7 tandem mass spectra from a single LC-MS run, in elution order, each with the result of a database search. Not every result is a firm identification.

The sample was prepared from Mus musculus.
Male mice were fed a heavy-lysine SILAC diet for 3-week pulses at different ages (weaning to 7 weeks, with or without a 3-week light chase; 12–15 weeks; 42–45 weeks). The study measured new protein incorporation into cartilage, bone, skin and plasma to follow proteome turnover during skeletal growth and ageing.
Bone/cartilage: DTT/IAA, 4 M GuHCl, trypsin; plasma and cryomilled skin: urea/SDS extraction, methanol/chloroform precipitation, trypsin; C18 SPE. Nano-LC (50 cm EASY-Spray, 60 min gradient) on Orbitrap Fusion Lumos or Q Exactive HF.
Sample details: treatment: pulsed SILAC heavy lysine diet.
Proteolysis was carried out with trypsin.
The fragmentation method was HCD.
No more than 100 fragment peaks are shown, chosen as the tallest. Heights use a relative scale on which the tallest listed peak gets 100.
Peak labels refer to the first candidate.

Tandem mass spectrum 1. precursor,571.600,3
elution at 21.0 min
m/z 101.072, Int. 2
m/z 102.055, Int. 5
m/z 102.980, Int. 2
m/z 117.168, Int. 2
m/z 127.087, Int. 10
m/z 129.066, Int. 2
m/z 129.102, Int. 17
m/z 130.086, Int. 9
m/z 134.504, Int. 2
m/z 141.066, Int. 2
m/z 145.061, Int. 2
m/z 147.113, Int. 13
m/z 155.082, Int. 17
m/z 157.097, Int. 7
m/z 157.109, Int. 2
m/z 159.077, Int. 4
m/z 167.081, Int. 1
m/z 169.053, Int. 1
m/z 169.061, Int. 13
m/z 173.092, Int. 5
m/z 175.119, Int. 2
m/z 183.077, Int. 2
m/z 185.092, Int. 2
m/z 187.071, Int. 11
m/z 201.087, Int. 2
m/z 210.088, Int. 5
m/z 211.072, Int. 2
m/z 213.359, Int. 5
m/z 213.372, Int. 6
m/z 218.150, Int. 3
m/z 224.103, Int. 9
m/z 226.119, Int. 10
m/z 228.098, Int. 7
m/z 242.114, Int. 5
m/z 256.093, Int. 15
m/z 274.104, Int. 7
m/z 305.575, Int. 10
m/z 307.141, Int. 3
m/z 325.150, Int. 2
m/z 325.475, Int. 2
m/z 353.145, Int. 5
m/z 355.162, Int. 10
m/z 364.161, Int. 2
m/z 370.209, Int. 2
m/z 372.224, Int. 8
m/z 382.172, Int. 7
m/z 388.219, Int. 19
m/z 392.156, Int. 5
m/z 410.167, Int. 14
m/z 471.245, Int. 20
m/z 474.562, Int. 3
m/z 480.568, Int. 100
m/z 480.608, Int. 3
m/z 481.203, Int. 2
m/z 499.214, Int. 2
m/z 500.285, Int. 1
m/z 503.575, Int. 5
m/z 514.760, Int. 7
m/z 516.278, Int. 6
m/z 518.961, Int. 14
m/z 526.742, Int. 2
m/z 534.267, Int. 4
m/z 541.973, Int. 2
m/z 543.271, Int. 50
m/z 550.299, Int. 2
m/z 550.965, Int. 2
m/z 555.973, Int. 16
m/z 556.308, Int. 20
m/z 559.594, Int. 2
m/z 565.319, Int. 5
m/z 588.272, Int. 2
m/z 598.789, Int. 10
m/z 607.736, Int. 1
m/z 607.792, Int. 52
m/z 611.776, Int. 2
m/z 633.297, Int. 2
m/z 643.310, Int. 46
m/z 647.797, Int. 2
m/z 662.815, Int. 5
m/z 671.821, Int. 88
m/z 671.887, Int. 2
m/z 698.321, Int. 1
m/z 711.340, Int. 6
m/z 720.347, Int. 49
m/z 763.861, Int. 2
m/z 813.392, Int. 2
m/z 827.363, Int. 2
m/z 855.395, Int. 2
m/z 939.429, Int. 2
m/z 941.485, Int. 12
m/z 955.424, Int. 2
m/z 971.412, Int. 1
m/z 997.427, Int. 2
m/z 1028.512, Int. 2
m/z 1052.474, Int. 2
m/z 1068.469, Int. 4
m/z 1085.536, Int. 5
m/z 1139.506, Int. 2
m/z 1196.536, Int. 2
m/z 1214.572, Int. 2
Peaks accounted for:
ion	m/z
y16+++	480.568
y15++	671.821
y13++	607.792
y12++	543.271
y16++	720.347
y14++	643.310
y10++	471.245
y4	388.219
internal PG	155.082
y1-H2O	129.102
b3-H2O	256.093
b5-H2O	410.167
y1	147.113
b2-H2O	169.061
y10	941.485
b2	187.071
internal PGA	226.119
internal PGAE	355.162
y13-H2O++	598.789
internal PG-CO	127.087
y1-NH3	130.086
internal GSP-H2O	224.103
y11++	514.760
b3	274.104
internal SP-CO	157.097
y16-H2O++	711.340
y6	516.278
a1	102.055
y12	1085.536
internal GSP	242.114
b4-H2O	353.145
y15-H2O++	662.815
internal AE-CO	173.092
y12-H2O++	534.267
a2	159.077
y2	218.150
b6-H2O	481.203
b6	499.214
internal GS	145.061
y17++	763.861
internal GA	129.066
y11	1028.512
y4-H2O	370.209
internal GA-CO	101.072
internal AE-H2O	183.077
y13	1214.572
internal SP	185.092
internal AE	201.087
internal SP-H2O	167.081
Proposed sequence: EGSPGAEGSPGRDGAP[Oxidation]GAK, leaning

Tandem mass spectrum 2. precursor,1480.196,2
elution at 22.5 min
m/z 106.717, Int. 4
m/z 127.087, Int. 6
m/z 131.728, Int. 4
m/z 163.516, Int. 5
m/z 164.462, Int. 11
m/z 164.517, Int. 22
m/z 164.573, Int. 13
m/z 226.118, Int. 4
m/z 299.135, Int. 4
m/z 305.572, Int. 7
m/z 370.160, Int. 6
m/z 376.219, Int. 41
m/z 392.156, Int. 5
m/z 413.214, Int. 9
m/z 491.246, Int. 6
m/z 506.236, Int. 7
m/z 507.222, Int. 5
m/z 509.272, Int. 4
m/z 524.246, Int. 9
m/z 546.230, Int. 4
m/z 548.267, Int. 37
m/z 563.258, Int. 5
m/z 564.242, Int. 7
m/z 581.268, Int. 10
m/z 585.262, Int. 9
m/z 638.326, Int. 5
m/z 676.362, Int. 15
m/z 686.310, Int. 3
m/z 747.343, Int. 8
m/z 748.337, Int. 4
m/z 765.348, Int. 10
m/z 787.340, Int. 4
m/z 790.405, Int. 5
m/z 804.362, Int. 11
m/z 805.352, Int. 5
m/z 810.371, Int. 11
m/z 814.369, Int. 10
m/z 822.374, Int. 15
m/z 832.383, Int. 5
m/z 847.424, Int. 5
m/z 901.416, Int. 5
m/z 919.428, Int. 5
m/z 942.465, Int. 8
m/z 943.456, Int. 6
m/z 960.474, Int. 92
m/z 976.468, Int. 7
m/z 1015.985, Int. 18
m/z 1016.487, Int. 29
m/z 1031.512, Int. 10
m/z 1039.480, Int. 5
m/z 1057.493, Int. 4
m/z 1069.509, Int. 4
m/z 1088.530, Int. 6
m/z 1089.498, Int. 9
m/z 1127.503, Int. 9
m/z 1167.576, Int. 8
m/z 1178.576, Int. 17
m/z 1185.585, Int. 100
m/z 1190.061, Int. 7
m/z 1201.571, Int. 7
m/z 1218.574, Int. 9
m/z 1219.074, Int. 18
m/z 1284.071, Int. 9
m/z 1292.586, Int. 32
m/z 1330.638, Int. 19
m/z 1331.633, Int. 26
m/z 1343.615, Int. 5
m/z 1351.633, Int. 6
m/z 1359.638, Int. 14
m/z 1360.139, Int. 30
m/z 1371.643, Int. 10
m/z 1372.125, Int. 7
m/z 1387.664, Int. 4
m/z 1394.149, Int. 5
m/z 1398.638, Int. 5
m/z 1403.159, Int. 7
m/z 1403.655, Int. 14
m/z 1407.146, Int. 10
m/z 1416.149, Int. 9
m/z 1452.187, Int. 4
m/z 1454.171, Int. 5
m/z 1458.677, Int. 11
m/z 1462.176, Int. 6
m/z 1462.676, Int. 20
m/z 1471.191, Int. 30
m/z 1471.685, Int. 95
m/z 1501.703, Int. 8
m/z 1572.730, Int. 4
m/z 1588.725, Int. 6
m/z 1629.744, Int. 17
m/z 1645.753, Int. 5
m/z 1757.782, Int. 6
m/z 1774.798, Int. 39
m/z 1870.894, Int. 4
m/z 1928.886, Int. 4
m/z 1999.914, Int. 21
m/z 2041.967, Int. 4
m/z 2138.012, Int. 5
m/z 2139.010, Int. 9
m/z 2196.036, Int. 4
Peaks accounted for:
ion	m/z
y13	1185.585
precursor-NH3++	1471.685
y10	960.474
y4	376.219
b20	1774.798
y6	548.267
b29++	1292.586
y30++ iso1	1360.139
precursor-H2O++	1471.191
b15 iso1	1331.633
b23	1999.914
b15	1330.638
y27++ iso1	1219.074
y18	1629.744
y7	676.362
b10	822.374
y31++ iso1	1403.655
y30++	1359.638
b10-H2O	804.362
y16	1458.677
y11	1031.512
y15	1371.643
b7	581.268
b32++	1407.146
b19-H2O++	814.369
b9	765.348
b6	524.246
b29-NH3++	1284.071
internal P[Oxidation]KGN	413.214
y27++	1218.574
y23 iso1	2139.010
b13	1089.498
internal P[Oxidation]GNKGD	585.262
y13-H2O	1167.576
b17	1501.703
y10-H2O	942.465
b9-H2O	747.343
y26++	1190.061
y31++	1403.159
b7-NH3	564.242
b6-H2O	506.236
y12	1088.530
b18	1588.725
b20-NH3	1757.782
y10-NH3	943.456
a2	127.087
y5	491.246
b7-H2O	563.258
y9	847.424
y31-H2O++	1394.149
b19	1645.753
y23	2138.012
y8	790.405
b32-NH3++	1398.638
b6-NH3	507.222
b11-H2O	901.416
b10-NH3	805.352
b11	919.428
y20	1870.894
internal PQ	226.118
b16	1387.664
internal PP[Oxidation]GP[Oxidation]K	509.272
b4	299.135
y17	1572.730
b22	1928.886
y23++	1069.509
Proposed sequence: GPSGPQGPSGPP[Oxidation]GP[Oxidation]KGNSGEPGAP[Oxidation]GNKGDTGAK, leaning

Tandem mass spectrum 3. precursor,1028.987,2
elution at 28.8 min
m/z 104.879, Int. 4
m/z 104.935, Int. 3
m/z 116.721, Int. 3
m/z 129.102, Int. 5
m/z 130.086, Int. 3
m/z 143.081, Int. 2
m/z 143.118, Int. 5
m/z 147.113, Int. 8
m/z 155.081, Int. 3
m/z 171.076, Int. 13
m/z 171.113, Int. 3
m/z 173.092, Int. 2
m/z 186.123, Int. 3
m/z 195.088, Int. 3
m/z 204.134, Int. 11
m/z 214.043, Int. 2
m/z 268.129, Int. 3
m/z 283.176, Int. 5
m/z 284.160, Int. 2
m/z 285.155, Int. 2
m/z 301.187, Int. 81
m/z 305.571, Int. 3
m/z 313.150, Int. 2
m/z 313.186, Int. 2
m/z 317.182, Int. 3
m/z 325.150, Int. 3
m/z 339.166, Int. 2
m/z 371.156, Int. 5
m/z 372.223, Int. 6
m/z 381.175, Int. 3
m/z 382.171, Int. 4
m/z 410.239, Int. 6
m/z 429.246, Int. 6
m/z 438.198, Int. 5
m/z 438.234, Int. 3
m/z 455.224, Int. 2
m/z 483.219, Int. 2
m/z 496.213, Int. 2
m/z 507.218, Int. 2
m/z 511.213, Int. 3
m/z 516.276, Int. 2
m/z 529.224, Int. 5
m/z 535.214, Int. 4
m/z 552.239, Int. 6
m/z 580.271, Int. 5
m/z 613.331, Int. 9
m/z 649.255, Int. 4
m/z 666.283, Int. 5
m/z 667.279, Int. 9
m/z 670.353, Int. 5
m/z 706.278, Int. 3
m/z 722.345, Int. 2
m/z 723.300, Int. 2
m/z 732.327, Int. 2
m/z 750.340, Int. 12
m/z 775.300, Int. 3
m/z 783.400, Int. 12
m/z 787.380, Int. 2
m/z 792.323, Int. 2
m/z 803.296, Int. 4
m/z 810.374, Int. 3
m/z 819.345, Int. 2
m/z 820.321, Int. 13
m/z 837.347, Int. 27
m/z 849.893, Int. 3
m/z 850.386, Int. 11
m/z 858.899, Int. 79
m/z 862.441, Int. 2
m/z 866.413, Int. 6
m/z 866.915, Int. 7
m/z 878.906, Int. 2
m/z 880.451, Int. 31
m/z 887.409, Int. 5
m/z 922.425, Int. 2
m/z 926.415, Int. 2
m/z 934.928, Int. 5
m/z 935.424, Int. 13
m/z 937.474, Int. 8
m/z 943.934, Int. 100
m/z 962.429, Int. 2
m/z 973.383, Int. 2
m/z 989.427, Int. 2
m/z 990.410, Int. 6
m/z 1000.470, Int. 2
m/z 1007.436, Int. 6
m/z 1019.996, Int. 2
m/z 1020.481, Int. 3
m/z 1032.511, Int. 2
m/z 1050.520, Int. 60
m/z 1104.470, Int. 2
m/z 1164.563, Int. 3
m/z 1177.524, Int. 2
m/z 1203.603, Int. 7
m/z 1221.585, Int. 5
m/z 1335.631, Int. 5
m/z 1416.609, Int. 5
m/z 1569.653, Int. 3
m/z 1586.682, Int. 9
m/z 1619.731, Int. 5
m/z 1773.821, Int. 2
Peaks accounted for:
ion	m/z
y21++	943.934
y3	301.187
y19++	858.899
y12	1050.520
y10	880.451
y21-NH3++	935.424
internal P[Oxidation]G	171.076
y9	783.400
y19-NH3++	850.386
y2	204.134
y7	613.331
y11	937.474
y1	147.113
a5	410.239
internal P[Oxidation]GPP[Oxidation]GN	552.239
y4	372.223
y5	429.246
y18	1619.731
y14	1221.585
y1-H2O	129.102
y8	670.353
y20++	887.409
y3-H2O	283.176
internal P[Oxidation]GPP[Oxidation]G	438.198
y15	1335.631
a2	143.118
y21-H2O++	934.928
internal PP[Oxidation]GN	382.171
internal GPP[Oxidation]G	325.150
y19-H2O++	849.893
internal P[Oxidation]GP	268.129
y18++	810.374
y13	1164.563
y1-NH3	130.086
b5	438.234
internal GP	155.081
y2-H2O	186.123
b2	171.113
precursor-NH3++	1020.481
internal P[Oxidation]GPP[Oxidation]	381.175
internal P[Oxidation]GPSGA	483.219
y20	1773.821
y22++	1000.470
internal PP[Oxidation]GNN	496.213
internal P[Oxidation]G-CO	143.081
b8	722.345
y12-H2O	1032.511
b3	284.160
internal PSGA	313.150
y10-H2O	862.441
b13	1177.524
y6	516.276
Proposed sequence: GLP[Oxidation]GPP[Oxidation]GNNGNP[Oxidation]GPP[Oxidation]GPSGAPGK, leaning

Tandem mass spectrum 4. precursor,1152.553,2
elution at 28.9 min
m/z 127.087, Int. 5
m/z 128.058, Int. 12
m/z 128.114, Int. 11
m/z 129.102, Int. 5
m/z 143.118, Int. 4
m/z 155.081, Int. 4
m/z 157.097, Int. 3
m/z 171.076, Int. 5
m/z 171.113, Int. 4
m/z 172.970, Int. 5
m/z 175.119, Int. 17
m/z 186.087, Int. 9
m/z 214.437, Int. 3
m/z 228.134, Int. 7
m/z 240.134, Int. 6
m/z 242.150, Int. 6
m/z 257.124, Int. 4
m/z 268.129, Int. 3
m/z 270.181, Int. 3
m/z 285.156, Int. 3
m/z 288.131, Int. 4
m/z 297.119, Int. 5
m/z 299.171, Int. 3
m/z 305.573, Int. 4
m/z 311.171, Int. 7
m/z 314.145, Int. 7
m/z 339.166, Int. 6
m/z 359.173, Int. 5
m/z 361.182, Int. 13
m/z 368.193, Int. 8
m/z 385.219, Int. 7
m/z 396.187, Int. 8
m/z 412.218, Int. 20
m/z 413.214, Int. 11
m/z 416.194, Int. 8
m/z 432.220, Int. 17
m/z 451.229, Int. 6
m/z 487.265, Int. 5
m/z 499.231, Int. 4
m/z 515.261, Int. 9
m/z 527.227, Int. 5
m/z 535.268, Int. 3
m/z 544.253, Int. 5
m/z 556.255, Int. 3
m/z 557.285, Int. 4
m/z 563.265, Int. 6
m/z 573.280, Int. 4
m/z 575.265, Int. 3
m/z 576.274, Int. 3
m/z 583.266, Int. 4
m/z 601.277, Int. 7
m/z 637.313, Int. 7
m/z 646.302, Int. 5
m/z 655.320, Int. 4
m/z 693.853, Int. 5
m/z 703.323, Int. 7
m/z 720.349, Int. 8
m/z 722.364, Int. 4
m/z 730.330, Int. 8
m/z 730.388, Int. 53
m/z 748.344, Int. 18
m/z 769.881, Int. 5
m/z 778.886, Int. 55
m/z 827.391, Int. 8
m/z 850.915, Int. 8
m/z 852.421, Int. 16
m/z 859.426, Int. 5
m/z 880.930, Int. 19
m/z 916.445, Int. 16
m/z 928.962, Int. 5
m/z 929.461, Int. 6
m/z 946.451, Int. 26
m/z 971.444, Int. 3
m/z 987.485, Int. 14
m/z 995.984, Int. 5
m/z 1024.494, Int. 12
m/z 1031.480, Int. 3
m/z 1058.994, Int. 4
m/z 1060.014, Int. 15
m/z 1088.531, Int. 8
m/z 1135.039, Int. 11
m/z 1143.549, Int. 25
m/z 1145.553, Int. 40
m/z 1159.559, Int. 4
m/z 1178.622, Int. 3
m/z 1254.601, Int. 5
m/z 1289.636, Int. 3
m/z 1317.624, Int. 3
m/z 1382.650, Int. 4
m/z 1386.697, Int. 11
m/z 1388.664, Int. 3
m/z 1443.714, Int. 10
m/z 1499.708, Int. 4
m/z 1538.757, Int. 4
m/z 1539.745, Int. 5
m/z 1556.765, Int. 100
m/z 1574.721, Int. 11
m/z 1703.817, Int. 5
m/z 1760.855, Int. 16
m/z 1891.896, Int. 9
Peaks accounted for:
ion	m/z
y16	1556.765
y16++	778.886
y7	730.388
y12	1145.553
y19++	946.451
precursor-H2O++	1143.549
internal P[Oxidation]GP[Oxidation]K	412.218
y18++	880.930
b8	748.344
y1	175.119
y4	432.220
y17++	852.421
y9	916.445
y18	1760.855
y22++	1060.014
y10	987.485
y3	361.182
y21++	1024.494
b5	413.214
b17	1574.721
y14	1386.697
y15	1443.714
y19	1891.896
b2	186.087
y11	1088.531
a8	720.349
b8-H2O	730.330
b5-NH3	396.187
a5	385.219
internal AGV	228.134
b7	601.277
b4	314.145
internal P[Oxidation]K	242.150
b4-NH3	297.119
y8	859.426
b6	544.253
y20++	995.984
internal GV-CO	129.102
y16-NH3	1539.745
y14++	693.853
y16-H2O++	769.881
internal AGVM	359.173
internal P[Oxidation]G	171.076
b6-NH3	527.227
b12	1159.559
y16-H2O	1538.757
y12++	573.280
y15++	722.364
b3	257.124
b7-H2O	583.266
b15	1388.664
internal GP[Oxidation]K	299.171
b14	1317.624
internal GV	157.097
a14	1289.636
Proposed sequence: GQAGVMGFP[Oxidation]GP[Oxidation]KGTAGEP[Oxidation]GKAGER, leaning

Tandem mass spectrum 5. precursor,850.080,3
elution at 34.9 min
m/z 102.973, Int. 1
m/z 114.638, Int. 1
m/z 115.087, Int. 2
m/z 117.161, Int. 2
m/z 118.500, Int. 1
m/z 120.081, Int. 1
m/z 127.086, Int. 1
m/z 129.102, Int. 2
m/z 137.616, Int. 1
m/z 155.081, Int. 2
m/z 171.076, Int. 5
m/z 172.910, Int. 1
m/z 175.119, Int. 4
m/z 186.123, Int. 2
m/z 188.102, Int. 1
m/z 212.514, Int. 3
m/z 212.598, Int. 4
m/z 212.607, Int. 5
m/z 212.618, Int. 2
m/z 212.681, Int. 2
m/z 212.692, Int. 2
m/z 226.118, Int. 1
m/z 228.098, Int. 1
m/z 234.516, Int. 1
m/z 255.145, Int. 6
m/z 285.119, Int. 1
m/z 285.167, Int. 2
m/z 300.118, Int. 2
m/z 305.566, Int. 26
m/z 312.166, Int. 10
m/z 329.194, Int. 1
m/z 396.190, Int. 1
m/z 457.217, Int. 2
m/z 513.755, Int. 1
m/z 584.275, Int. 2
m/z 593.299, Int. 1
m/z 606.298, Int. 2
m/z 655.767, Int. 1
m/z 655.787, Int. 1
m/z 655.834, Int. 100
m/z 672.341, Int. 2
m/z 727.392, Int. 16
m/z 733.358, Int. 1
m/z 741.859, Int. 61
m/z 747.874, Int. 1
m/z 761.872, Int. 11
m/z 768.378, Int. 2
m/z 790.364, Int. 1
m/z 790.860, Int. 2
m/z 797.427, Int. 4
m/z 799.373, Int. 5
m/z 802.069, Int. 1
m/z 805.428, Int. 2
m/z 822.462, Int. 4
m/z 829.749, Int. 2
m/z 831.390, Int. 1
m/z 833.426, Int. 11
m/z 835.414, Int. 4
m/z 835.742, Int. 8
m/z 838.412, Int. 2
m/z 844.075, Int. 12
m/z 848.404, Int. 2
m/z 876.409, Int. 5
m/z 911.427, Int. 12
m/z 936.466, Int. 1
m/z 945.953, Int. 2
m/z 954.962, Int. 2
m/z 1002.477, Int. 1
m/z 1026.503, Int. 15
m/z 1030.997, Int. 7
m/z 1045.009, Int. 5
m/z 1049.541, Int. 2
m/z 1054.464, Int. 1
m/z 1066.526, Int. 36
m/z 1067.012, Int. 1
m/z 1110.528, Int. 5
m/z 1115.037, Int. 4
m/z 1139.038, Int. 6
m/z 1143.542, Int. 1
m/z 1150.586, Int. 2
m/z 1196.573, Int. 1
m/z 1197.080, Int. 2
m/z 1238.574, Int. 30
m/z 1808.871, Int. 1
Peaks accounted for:
ion	m/z
y13++	655.834
y15++	741.859
b12	1066.526
b14	1238.574
y7	727.392
y10	1026.503
precursor-H2O+++	844.075
b20++	911.427
b17++	761.872
y3-NH3	312.166
y21-NH3++	1030.997
y2-NH3	255.145
b25++	1139.038
internal P[Oxidation]G	171.076
b23++	1045.009
y18++	876.409
y16++	799.373
b24++	1110.528
b9	797.427
y23-NH3++	1115.037
y1	175.119
internal P[Oxidation]GE	300.118
internal AGR	285.167
y16-NH3++	790.860
y19-NH3++	945.953
internal GP	155.081
y24+++	768.378
y10++	513.755
y3	329.194
y16-H2O++	790.364
internal GPA	226.118
y25+++	802.069
internal GP-CO	127.086
b3-H2O	228.098
b4-H2O	285.119
Proposed sequence: GSTGPAGIRGPN[Deamidated]GDAGRP[Oxidation]GEPGLMGPR, fairly confident
Calculated monoisotopic mass: 2547.2248 Da
Organism: Mus musculus
Residues the ladder does not order: G1-S2, G4-R9, G10-P11, G13-D14, A15-R17, P18-E20, P21-L23

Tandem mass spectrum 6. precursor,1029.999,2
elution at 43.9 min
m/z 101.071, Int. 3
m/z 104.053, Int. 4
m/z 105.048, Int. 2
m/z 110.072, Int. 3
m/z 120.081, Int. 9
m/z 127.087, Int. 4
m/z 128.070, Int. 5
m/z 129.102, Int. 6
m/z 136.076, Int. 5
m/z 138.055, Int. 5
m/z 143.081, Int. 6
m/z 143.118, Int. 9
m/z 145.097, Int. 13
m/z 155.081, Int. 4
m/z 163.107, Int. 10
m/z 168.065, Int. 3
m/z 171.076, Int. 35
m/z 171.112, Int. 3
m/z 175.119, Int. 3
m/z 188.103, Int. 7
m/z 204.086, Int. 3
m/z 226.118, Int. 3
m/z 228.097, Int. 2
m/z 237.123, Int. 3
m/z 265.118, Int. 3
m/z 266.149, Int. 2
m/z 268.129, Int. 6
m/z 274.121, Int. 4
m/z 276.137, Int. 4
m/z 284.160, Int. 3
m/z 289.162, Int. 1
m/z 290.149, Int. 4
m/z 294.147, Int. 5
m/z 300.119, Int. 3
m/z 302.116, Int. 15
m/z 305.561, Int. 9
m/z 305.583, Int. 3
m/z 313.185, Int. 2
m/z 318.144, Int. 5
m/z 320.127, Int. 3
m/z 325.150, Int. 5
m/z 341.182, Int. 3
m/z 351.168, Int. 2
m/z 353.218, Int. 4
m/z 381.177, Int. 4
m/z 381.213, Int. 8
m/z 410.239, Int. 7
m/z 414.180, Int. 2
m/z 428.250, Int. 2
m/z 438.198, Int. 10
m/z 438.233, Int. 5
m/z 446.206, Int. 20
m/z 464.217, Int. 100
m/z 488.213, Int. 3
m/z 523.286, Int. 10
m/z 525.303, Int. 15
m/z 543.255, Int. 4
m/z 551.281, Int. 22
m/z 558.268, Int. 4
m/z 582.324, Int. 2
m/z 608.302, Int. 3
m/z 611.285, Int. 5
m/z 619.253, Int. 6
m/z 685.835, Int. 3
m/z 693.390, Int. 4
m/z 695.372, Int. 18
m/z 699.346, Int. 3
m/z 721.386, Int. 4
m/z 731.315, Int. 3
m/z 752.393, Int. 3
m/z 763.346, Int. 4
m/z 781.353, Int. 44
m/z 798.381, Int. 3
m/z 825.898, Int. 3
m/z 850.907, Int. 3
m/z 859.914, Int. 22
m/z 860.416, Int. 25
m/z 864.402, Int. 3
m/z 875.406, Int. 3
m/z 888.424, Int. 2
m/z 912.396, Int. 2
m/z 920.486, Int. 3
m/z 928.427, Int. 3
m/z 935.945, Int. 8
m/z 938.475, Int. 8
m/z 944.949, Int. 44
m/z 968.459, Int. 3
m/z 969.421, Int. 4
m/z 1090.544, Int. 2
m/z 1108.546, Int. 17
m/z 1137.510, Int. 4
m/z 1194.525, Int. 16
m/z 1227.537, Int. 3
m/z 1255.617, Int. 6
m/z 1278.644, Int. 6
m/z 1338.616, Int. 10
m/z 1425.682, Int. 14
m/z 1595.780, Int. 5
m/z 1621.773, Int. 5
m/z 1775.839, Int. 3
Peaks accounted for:
ion	m/z
y4	464.217
y7	781.353
y19++	944.949
internal P[Oxidation]G	171.076
y17++ iso1	860.416
b6	551.281
y17++	859.914
y4-H2O	446.206
internal GMP[Oxidation]	302.116
a6	523.286
y13	1338.616
internal P[Oxidation]GPP[Oxidation]G	438.198
F immonium	120.081
a2	143.118
internal LP[Oxidation]GP	381.213
a5	410.239
b14	1278.644
internal P[Oxidation]G-CO	143.081
internal P[Oxidation]GP	268.129
y1-H2O	129.102
internal P[Oxidation]GF	318.144
y5	611.285
y2	294.147
b17	1595.780
internal GPP[Oxidation]G	325.150
b5	438.233
y16	1621.773
internal GP-CO	127.087
internal GP	155.081
b8	721.386
y2-H2O	276.137
a8	693.390
M immonium	104.053
y9	969.421
internal P[Oxidation]GPP[Oxidation]	381.177
b3	284.160
b2	171.112
y18	1775.839
b4	341.182
internal P[Oxidation]GFP[Oxidation]G	488.213
b7	608.302
y3	351.168
internal P[Oxidation]GIKGP[Oxidation]	582.324
a4	313.185
y8	912.396
b3-H2O	266.149
y18++	888.424
Proposed sequence: GLP[Oxidation]GPP[Oxidation]GIKGP[Oxidation]AGMP[Oxidation]GFP[Oxidation]GM[Oxidation]K, leaning

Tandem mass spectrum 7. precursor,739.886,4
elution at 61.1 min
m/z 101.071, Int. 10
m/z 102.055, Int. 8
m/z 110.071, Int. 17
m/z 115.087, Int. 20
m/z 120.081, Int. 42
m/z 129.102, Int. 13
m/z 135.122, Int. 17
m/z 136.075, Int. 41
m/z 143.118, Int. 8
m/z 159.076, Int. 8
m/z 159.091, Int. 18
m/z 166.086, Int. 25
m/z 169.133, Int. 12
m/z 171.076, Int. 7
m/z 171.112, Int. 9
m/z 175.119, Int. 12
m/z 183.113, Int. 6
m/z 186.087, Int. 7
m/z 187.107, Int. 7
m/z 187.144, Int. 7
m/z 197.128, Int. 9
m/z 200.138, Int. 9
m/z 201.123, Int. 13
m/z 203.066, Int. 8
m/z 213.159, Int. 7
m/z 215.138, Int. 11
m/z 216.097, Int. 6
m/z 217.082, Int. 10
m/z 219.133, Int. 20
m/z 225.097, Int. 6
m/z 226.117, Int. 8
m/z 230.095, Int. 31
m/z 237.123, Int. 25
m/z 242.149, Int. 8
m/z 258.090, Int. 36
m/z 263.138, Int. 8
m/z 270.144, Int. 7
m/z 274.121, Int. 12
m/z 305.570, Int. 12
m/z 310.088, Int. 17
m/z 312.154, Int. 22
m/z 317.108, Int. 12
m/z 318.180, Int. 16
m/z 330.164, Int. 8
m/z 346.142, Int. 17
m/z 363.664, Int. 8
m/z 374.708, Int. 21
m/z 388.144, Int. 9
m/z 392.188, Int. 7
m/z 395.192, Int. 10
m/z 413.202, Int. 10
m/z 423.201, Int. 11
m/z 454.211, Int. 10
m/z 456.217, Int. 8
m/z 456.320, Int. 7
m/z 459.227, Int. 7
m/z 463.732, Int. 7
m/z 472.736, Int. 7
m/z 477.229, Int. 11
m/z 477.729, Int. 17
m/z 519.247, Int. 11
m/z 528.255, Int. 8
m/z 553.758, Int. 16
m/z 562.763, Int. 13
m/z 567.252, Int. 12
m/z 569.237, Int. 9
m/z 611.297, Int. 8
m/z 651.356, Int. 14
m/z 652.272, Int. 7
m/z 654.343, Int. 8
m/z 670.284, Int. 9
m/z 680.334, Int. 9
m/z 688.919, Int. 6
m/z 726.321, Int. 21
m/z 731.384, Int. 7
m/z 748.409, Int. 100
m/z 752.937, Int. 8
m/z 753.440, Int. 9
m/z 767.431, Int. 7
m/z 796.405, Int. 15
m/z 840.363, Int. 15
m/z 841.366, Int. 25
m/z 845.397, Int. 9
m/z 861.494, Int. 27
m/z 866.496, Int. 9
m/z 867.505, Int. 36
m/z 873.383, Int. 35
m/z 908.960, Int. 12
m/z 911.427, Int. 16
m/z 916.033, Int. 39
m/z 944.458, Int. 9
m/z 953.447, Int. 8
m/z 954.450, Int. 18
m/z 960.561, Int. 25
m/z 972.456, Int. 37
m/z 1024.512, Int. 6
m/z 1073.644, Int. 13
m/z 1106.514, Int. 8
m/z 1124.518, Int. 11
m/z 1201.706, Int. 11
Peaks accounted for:
ion	m/z
y6	748.409
F immonium	120.081
b8	972.456
b7	873.383
y7	861.494
y8	960.561
internal PVD	312.154
y6++	374.708
b6	726.321
b8-H2O	954.450
b8-H2O++	477.729
H immonium	110.071
y5	651.356
y9	1073.644
b2	274.121
y1	175.119
y10	1201.706
internal VPC[Carbamidomethyl]P	454.211
internal PVDT	413.202
Q immonium	101.071
a7	845.397
internal PC[Carbamidomethyl]PVDT	670.284
internal PC[Carbamidomethyl]PVD	569.237
a8	944.458
E immonium	102.055
b5	611.297
b6++	363.664
internal DTI	330.164
internal PVDTIQ	654.343
y6-NH3	731.384
Proposed sequence: C[Carbamidomethyl]LSHLDFVPC[Carbamidomethyl]PVDTIQIVLPPHLER picked at isotope +1, confident
Calculated monoisotopic mass: 2954.5147 Da
Organism: Mus musculus
Residues the ladder does not order: C1-L2, S3-L5, P9-I15, P21-E24